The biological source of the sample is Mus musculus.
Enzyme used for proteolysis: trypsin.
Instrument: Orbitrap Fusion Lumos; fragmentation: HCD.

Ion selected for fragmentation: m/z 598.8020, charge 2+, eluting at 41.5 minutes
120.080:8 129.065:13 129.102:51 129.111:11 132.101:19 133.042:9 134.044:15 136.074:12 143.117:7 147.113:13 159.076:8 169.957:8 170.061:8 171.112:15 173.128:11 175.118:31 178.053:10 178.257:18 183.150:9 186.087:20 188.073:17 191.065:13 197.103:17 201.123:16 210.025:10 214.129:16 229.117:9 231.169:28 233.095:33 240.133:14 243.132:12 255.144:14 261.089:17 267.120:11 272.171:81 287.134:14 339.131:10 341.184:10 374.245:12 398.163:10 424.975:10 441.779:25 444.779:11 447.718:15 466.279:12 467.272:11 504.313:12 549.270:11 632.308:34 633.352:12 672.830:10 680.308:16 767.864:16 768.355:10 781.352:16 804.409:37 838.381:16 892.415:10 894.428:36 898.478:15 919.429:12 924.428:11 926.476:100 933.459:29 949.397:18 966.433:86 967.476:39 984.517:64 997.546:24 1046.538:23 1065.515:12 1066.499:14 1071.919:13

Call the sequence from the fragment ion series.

Precursor record: m/z 598.8020 | charge 2+ | neutral mass 1195.589 Da.

Starting from a proton (1.007), the b series reads from the N-terminus:
b? 549.270: +548.263 = a gap that this step does not resolve
b? 680.308: +131.038 = M
b? 781.352: +101.044 = T
b? 838.381: +57.029 = G
b? 966.433: +128.052 = Q
b? 1065.515: +99.082 = V
Mass difference, last b ion to MH+ minus H2O: 113.07 = L/I

From these steps alone: <548.263>MTGQVL. Mass does not tell L from I, so L stands for either.

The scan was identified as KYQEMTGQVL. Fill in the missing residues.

Gap 548.263 -> KYQE (548.259)
Peptide mass: 1195.591 Da (calculated).

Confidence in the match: near certain
Fragment assignments: 966.433 (b8), 231.169 (y2), 132.101 (y1), 949.397 (b8-NH3), 838.381 (b7), 781.352 (b6), 680.308 (b5), 1065.515 (b9), 136.074 (imm Y), 549.270 (b4)